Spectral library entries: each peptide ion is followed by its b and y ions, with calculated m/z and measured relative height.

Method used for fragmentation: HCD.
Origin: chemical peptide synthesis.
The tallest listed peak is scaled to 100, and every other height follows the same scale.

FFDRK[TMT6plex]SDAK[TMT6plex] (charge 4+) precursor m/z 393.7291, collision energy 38
376.276; 47.0 y1
388.248; 26.0 y6^3
426.591; 46.0 y7^3
447.313; 46.0 y2
475.614; 100.0 y8^3
503.818; 22.0 y5^2
562.340; 16.0 y3
649.372; 12.0 y4

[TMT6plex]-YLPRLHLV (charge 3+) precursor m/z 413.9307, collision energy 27
118.086; 3.0 y1
231.170; 6.0 y2
380.239; 4.0 b4^2
393.234; 2.0 b1
436.781; 4.0 b5^2
505.311; 100.0 b6^2
506.318; 14.0 b2
561.853; 14.0 b7^2

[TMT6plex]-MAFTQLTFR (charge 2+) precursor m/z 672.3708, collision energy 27
175.119; 98.6 y1
322.187; 15.7 y2
361.211; 100.0 b1
423.235; 8.6 y3
432.248; 51.4 b2
536.319; 11.4 y4
579.316; 25.7 b3
680.364; 18.6 b4
765.425; 20.0 y6
808.422; 40.0 b5
912.494; 30.0 y7
921.507; 27.1 b6
983.531; 48.6 y8
1022.554; 28.6 b7
1169.623; 8.6 b8

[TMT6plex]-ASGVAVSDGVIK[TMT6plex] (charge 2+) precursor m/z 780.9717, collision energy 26
301.207; 16.0 b1
376.276; 41.0 y1
388.239; 10.0 b2
445.261; 3.0 b3
489.360; 15.0 y2
544.329; 29.0 b4
615.366; 18.0 b5
645.450; 100.0 y4
714.435; 29.0 b6
760.477; 6.0 y5
801.467; 6.0 b7
847.509; 32.0 y6
916.494; 96.0 b8
946.577; 11.0 y7
1017.614; 26.0 y8
1072.584; 19.0 b10
1116.683; 4.0 y9
1173.704; 5.0 y10
1185.668; 22.0 b11
1260.736; 16.0 y11

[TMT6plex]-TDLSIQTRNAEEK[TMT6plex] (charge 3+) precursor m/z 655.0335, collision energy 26
331.218; 9.4 b1
376.276; 28.1 y1
446.245; 68.8 b2
505.318; 37.5 y2
538.799; 3.1 y7^2
559.329; 9.4 b3
572.830; 25.0 b8^2
602.828; 6.2 y8^2
629.851; 9.4 b9^2
634.361; 25.0 y3
646.361; 21.9 b4
659.370; 6.2 y9^2
702.886; 9.4 y10^2
705.398; 18.8 y4
729.891; 31.2 b11^2
759.445; 100.0 b5
794.412; 15.6 b12^2
816.941; 15.6 y12^2
819.441; 18.8 y5
887.504; 12.5 b6

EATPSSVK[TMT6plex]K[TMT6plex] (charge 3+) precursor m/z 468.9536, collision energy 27
201.087; 9.0 b2
302.135; 4.0 b3
367.270; 11.0 y2^2
376.276; 5.0 y1
416.805; 7.0 y3^2
460.321; 17.0 y4^2
503.837; 24.0 y5^2
552.363; 100.0 y6^2
602.887; 12.0 y7^2

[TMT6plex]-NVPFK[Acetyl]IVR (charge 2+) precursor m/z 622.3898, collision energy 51
175.119; 45.0 y1
274.187; 8.0 y2
344.213; 100.0 b1
443.282; 56.0 b2
540.334; 5.0 b3
557.377; 2.0 y4
687.403; 7.0 b4
704.445; 14.0 y5
801.498; 5.0 y6
857.508; 1.0 b5